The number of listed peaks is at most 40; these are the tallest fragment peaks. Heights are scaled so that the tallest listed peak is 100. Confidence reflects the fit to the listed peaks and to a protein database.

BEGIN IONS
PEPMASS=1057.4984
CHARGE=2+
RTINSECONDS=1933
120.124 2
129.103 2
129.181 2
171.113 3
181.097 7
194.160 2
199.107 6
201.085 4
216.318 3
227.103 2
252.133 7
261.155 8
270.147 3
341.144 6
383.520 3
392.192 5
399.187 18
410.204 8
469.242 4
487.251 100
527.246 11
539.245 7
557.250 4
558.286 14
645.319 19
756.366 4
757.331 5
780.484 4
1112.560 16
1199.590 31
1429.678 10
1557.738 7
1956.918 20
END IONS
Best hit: SAPTAEQTESPELQSAPENK
P(correct): 90%
Modified residues: none
Elemental formula: C87H140N24O37
Monoisotopic mass: 2112.9811 Da
Precursor mass error: +0.5 ppm
Bonds covered: 8 of 19
Precursor neutral mass: 2112.982 Da
Order not fixed by the main ion series: S1-E6, T8-E9, P11-Q14, P17-E18, N19-K20
Ions assigned:
y1-H2O: 129.103
int. PT-CO: 171.113
int. PT-H2O: 181.097
int. PT: 199.107
int. AE: 201.085
int. PE: 227.103
y2: 261.155
int. PEN: 341.144
int. PTAE: 399.187
b5-H2O: 410.204
y4-H2O: 469.242
y4: 487.251
int. PTAEQ: 527.246
b6-H2O: 539.245
b6: 557.250
y5: 558.286
y6: 645.319
y10: 1112.560
y11: 1199.590
y13: 1429.678
y14: 1557.738

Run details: Sampled organism(s): Plasmodium falciparum 3D7. The sample: strain: 3D7; material: schizont-stage parasites (saponin-lysed infected erythrocytes); treatment: vehicle (DMSO); time: 11 hours labelling, 34 to 45 hours post-invasion; medium: RPMI 1640 with Albumax II; extract: YnMyr-labelled proteins, neutravidin enriched. The digest was prepared with trypsin. Analysis was carried out on Q Exactive.